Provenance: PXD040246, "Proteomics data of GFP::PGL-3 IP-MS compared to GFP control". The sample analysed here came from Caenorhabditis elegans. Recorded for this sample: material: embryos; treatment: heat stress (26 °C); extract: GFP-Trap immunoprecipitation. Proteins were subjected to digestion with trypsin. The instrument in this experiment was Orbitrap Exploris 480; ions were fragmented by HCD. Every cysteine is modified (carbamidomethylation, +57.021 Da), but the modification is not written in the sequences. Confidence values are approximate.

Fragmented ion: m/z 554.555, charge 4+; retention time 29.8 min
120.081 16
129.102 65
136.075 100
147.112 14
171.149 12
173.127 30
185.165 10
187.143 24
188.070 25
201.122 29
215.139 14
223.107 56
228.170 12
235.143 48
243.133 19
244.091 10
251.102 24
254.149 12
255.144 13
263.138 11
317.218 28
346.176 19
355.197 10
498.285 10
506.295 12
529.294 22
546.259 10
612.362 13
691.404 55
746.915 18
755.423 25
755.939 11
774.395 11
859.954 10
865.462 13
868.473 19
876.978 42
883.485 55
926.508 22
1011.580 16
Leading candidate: ISYVNEQGTIVKPEKPN(deam)GIK
Posterior probability: 0.98
Mods: deamidation on N17 | Elemental formula: C99H163N25O32 | Monoisotopic mass: 2214.1896 Da | Matched intensity: 82% | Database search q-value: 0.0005 | Taxon: Caenorhabditis elegans | Precursor neutral mass: 2214.191 Da | Residues the ladder does not order: I1-S2, N5-E6, G8-T9, I10-V11, P13-K15, P16-N17, G18-I19
Explained peaks: 136.075 Imm-Y; 129.102 y1-18; 223.107 int(SY-28); 691.404 y13^2+; 883.485 y8; 235.143 int(YV-28); 876.978 y16^2+; 173.127 a2; 201.122 b2; 317.218 y3; 755.423 y14^2+; 251.102 int(SY); 187.143 int(TI-28); 529.294 y5; 926.508 y17^2+; 346.176 b3-18; 868.473 y16-17^2+; 746.915 y14-17^2+; 1011.580 y9; 215.139 int(TI); 147.112 y1; 612.362 y11^2+; 506.295 y9^2+; 228.170 int(VK); 263.138 int(YV); 355.197 int(KPE); 244.091 int(NE)